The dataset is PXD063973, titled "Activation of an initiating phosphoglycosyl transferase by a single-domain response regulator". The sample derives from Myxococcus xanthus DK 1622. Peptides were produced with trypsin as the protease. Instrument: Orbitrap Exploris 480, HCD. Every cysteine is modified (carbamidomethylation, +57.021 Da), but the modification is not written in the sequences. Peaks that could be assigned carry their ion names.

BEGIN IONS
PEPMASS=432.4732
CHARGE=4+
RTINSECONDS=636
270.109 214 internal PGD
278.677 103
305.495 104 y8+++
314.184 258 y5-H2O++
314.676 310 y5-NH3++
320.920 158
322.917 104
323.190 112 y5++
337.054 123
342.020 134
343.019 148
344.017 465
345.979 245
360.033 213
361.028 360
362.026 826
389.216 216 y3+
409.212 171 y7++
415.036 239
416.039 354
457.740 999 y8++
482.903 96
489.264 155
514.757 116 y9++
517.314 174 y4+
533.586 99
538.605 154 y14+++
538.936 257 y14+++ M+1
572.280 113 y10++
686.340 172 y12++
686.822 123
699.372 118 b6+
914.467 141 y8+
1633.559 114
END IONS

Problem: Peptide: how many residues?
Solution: It has 15 residues.

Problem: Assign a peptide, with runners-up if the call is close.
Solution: LNKDLDNPGDQKVDR
Confidence: 99%
Not ruled out: n/a

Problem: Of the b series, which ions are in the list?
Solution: b6.

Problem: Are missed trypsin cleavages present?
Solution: Total missed: 2 (after K3 and K12).

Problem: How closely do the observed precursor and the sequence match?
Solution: Computed m/z 432.4734, giving -0.5 ppm error.